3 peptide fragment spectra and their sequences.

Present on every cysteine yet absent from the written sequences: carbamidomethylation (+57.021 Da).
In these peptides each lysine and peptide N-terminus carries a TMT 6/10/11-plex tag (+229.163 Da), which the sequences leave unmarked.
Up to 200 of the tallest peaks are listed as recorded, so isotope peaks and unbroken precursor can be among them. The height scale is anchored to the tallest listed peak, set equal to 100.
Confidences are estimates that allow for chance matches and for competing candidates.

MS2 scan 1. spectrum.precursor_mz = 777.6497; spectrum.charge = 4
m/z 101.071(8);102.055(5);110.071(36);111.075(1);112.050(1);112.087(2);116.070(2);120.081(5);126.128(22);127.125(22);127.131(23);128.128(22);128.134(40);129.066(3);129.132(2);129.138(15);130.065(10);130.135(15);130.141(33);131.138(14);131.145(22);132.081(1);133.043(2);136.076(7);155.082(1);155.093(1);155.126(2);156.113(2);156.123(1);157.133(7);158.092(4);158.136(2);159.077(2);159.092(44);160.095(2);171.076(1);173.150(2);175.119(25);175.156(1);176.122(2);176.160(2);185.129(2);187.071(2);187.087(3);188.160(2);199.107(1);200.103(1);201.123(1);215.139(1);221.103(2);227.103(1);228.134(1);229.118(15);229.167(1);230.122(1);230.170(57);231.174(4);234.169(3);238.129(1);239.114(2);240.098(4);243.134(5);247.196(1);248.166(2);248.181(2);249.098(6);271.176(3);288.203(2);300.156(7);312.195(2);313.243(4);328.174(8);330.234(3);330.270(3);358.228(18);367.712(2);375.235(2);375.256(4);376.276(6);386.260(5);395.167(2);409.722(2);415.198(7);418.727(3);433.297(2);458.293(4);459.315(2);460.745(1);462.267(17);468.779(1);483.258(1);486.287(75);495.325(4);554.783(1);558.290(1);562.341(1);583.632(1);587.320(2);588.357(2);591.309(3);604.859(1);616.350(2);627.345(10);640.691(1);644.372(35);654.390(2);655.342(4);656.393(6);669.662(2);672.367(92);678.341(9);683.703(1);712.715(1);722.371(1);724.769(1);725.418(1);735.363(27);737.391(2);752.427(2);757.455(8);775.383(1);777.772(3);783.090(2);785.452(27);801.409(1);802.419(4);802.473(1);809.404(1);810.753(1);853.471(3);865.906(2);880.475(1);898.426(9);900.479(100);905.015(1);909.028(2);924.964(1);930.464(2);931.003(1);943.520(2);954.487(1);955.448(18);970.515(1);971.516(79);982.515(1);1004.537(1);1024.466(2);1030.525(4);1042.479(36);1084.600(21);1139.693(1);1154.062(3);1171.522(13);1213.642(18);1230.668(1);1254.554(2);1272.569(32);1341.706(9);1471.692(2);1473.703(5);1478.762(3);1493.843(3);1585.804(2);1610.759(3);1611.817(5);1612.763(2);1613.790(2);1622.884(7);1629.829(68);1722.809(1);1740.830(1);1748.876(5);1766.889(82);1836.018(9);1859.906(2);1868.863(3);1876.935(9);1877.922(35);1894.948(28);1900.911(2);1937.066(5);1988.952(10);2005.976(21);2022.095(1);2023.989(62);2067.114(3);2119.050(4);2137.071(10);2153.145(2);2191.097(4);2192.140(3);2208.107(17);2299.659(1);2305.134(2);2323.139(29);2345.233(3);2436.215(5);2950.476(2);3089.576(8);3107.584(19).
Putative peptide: QQWIDAIEQHKTESGYGSESSLR
Estimated confidence: very high
Share of listed intensity explained: 86%
From protein: Ceramide transfer protein (CERT1, Q9Y5P4)
Species: Homo sapiens
Assigned peaks: 175.119 [y1], 288.203 [y2], 375.235 [y3], 462.267 [y4], 591.309 [y5], 678.341 [y6], 735.363 [y7], 898.426 [y8], 955.448 [y9], 1042.479 [y10], 1171.522 [y11], 1272.569 [y12], 1629.829 [y13], 1766.889 [y14], 1894.948 [y15], 2023.989 [y16], 2137.071 [y17], 2208.107 [y18], 2323.139 [y19], 2436.215 [y20], 358.228 [b1], 486.287 [b2], 672.367 [b3], 785.452 [b4], 900.479 [b5], 971.516 [b6], 1084.600 [b7], 1213.642 [b8], 1341.706 [b9], 1478.762 [b10], 1836.018 [b11], 1937.066 [b12], 2153.145 [b14], 737.391 [b15^3], 810.753 [b17^3], 158.092 [y1-NH3], 271.176 [y2-NH3], 1024.466 [y10-H2O], 1254.554 [y12-H2O], 1611.817 [y13-H2O], 1748.876 [y14-H2O], 1876.935 [y15-H2O], 1877.922 [y15-NH3], 2005.976 [y16-H2O], 2119.050 [y17-H2O], 2191.097 [y18-NH3], 2305.134 [y19-H2O], 655.342 [b3-NH3], 954.487 [b6-NH3], 2192.140 [b15-H2O], 330.234 [a1], 458.293 [a2], 644.372 [a3], 757.455 [a4], 943.520 [a6], 3107.584 [precursor], 157.133 [int AI-CO], 159.077 [int DA-CO], 185.129 [int AI], 187.071 [int DA], 201.123 [int SL], 215.139 [int IE-CO], 229.118 [int ID], 243.134 [int IE], 300.156 [int IDA], 395.167 [int EQH], 415.198 [int WID], 459.315 [int KT], 495.325 [int HK], 588.357 [int KTE], 725.418 [int HKTE], 752.427 [int EQHK], 101.071 [immonium Q], 102.055 [immonium E], 110.071 [immonium H], 112.087 [immonium R-NH3], 136.076 [immonium Y], 159.092 [immonium W], 230.170 [whole tag], 126.128 [tag reporter], 127.125 [tag reporter], 127.131 [tag reporter], 128.128 [tag reporter], 128.134 [tag reporter], 129.132 [tag reporter], 129.138 [tag reporter], 130.135 [tag reporter], 130.141 [tag reporter], 131.138 [tag reporter], 131.145 [tag reporter], 111.075 [immonium H iso1], 158.136 [int AI-CO iso1], 160.095 [immonium W iso1], 176.122 [y1 iso1], 230.122 [int ID iso1], 231.174 [whole tag iso1]

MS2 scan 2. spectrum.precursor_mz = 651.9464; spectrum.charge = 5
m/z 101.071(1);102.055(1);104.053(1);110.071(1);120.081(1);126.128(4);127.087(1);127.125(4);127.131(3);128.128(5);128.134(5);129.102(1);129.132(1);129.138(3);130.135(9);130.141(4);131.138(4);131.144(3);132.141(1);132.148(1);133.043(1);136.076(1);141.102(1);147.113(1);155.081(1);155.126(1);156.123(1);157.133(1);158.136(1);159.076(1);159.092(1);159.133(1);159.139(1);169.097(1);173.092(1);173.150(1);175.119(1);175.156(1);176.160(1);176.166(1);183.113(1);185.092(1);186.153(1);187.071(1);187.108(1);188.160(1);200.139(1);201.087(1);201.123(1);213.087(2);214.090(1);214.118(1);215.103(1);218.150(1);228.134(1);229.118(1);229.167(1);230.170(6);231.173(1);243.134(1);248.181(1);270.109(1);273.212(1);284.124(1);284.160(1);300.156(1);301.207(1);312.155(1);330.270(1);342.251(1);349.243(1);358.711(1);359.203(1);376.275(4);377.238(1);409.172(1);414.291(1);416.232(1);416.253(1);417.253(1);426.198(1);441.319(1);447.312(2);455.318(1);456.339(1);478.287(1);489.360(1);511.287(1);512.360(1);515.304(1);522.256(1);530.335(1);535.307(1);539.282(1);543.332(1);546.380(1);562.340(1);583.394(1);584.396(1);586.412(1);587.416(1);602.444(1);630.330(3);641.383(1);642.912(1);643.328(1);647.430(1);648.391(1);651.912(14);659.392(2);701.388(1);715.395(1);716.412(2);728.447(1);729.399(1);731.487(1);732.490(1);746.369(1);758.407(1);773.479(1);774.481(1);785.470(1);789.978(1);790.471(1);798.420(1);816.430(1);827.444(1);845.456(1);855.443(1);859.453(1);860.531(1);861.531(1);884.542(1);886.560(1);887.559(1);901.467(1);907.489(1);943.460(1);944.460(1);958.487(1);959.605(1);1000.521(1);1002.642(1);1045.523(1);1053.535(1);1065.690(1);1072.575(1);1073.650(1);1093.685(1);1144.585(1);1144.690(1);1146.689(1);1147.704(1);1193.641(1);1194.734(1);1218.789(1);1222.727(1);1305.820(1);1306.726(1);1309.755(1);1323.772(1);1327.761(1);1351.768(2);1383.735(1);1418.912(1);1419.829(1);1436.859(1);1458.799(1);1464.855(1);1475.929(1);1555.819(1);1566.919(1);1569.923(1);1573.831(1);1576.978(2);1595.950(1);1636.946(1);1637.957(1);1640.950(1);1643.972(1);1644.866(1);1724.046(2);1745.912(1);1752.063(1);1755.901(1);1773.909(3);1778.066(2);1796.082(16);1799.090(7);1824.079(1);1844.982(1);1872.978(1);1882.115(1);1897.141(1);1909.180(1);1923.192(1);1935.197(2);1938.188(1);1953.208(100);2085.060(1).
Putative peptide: ADVDVSGPKMDAEVPDVNIEGPDAK
Estimated confidence: high
Share of listed intensity explained: 30%
From protein: Neuroblast differentiation-associated protein AHNAK (AHNAK, Q09666)
Species: Homo sapiens
Assigned peaks: 376.275 [y1], 447.312 [y2], 562.340 [y3], 659.392 [y4], 716.412 [y5], 358.711 [y5^2], 845.456 [y6], 1072.575 [y8], 1383.735 [y11], 301.207 [b1], 416.232 [b2], 515.304 [b3], 630.330 [b4], 729.399 [b5], 816.430 [b6], 1327.761 [b9], 1458.799 [b10], 1573.831 [b11], 1644.866 [b12], 1773.909 [b13], 1872.978 [b14], 2085.060 [b16], 641.383 [y4-H2O], 827.444 [y6-H2O], 798.420 [b6-H2O], 855.443 [b7-H2O], 1309.755 [b9-H2O], 1555.819 [b11-H2O], 1755.901 [b13-H2O], 273.212 [a1], 1745.912 [a13], 1844.982 [a14], 102.055 [immonium E], 104.053 [immonium M], 230.170 [whole tag], 126.128 [tag reporter], 127.125 [tag reporter], 127.131 [tag reporter], 128.128 [tag reporter], 128.134 [tag reporter], 129.132 [tag reporter], 129.138 [tag reporter], 130.135 [tag reporter], 130.141 [tag reporter], 131.138 [tag reporter], 131.144 [tag reporter], 132.141 [tag reporter iso1], 132.148 [tag reporter iso1], 231.173 [whole tag iso1]

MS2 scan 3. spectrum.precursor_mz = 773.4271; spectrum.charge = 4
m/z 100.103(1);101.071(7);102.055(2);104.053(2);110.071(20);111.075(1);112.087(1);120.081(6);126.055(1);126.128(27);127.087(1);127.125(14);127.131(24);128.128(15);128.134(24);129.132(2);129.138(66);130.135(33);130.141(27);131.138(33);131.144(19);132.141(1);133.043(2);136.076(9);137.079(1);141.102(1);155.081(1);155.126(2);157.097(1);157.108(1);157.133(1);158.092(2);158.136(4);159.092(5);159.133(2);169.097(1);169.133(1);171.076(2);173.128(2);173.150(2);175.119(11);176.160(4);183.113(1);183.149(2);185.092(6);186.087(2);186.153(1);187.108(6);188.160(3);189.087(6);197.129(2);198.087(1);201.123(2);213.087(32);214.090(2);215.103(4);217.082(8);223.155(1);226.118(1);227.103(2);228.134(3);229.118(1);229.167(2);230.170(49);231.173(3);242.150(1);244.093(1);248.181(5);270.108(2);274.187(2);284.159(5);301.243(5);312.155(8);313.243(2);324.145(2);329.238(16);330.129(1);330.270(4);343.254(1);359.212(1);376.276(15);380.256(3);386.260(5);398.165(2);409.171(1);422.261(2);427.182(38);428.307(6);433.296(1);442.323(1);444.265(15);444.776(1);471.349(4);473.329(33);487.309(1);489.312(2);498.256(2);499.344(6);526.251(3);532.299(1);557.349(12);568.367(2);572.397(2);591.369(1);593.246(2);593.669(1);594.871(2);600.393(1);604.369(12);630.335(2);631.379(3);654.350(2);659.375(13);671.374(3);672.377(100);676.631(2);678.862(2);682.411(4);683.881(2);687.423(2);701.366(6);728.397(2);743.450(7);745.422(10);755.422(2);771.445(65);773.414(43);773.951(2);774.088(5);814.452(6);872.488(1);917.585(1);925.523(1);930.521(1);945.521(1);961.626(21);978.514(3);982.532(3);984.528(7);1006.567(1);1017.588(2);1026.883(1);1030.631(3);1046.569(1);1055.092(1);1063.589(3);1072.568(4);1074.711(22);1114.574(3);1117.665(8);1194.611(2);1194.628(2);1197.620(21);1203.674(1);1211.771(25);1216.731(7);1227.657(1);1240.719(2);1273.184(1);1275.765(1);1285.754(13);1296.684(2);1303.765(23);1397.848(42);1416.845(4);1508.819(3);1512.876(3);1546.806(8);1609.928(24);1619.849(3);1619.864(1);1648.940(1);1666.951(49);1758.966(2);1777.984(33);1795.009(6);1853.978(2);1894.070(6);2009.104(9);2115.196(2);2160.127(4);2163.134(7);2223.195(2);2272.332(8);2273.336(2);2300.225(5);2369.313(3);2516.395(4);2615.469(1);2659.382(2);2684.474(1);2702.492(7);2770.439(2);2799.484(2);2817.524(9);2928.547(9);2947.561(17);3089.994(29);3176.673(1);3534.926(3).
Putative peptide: VDIDVPDVDVQGPDWHLKMPK
Estimated confidence: very high
Share of listed intensity explained: 67%
From protein: Neuroblast differentiation-associated protein AHNAK (AHNAK, Q09666)
Species: Homo sapiens
Assigned peaks: 376.276 [y1], 473.329 [y2], 604.369 [y3], 961.626 [y4], 1074.711 [y5], 1211.771 [y6], 1397.848 [y7], 1512.876 [y8], 1609.928 [y9], 1666.951 [y10], 1795.009 [y11], 1894.070 [y12], 2009.104 [y13], 2223.195 [y15], 329.238 [b1], 444.265 [b2], 557.349 [b3], 672.377 [b4], 771.445 [b5], 1197.620 [b9], 1296.684 [b10], 1648.940 [y10-H2O], 1777.984 [y11-NH3], 301.243 [a1], 743.450 [a5], 127.087 [int GP-CO], 155.081 [int GP], 158.092 [int QG-CO], 169.133 [int VP-CO], 185.092 [int PD-CO], 186.087 [int QG], 187.108 [int DV-CO], 197.129 [int VP], 201.123 [int DI-CO], 213.087 [int PD], 215.103 [int DV], 228.134 [int VQ], 229.118 [int DI], 270.108 [int GPD], 312.155 [int DVP], 324.145 [int WH], 330.129 [int DVD], 398.165 [int QGPD], 427.182 [int DVPD], 471.349 [int LK], 526.251 [int PDVDV], 1006.567 [int PDWHLK], 101.071 [immonium Q], 104.053 [immonium M], 110.071 [immonium H], 159.092 [immonium W], 230.170 [whole tag], 126.128 [tag reporter], 127.125 [tag reporter], 127.131 [tag reporter], 128.128 [tag reporter], 128.134 [tag reporter], 129.132 [tag reporter], 129.138 [tag reporter], 130.135 [tag reporter], 130.141 [tag reporter], 131.138 [tag reporter], 131.144 [tag reporter], 111.075 [immonium H iso1], 132.141 [tag reporter iso1], 214.090 [int PD iso1], 231.173 [whole tag iso1]

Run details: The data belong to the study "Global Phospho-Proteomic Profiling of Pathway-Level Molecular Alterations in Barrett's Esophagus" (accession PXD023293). The sample material stems from Homo sapiens. Protease: trypsin. What were the spectra measured on? Q Exactive HF-X. Peaks come from MaxQuant's processed lists, in which most multiply charged fragments are given as 1+.